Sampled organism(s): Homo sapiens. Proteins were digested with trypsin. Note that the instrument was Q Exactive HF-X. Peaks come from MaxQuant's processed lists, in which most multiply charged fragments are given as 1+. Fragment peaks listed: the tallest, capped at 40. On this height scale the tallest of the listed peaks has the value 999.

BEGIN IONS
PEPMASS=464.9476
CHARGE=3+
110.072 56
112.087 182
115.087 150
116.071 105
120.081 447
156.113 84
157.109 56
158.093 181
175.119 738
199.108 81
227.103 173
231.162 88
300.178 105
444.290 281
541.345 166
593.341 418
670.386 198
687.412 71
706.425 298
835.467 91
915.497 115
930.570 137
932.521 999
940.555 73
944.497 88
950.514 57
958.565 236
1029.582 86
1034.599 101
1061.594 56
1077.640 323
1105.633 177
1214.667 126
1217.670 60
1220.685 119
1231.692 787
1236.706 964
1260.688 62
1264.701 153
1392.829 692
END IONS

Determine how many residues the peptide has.
Number of residues: 9.

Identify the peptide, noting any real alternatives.
(+304.21)-RPEIGTFLR
Assignment confidence: 0.99
Not ruled out: none

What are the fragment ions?
m/z 175.119: y1 +R
m/z 593.341: y5
m/z 706.425: y6 +I
m/z 835.467: y7 +E
m/z 932.521: y8 +P
m/z 231.162: b1++ +(+304.21)-R
m/z 687.412: b3 +PE
m/z 958.565: b6 +IGT
m/z 1105.633: b7 +F
m/z 157.109: y1-H2O
m/z 158.093: y1-NH3
m/z 915.497: y8-NH3
m/z 541.345: b2-NH3
m/z 670.386: b3-NH3
m/z 940.555: b6-H2O
m/z 930.570: a6
m/z 1077.640: a7
m/z 1392.829: p
m/z 199.108: int. PE-CO
m/z 227.103: int. PE
m/z 112.087: Imm-R-NH3
m/z 120.081: Imm-F

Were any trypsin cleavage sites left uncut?
No, none.

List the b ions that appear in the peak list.
b1, b3, b6 and b7.

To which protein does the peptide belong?
Transmembrane protein 245 (TMEM245, Q9H330), residues 339 to 347.

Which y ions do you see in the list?
y1, y5, y6, y7 and y8.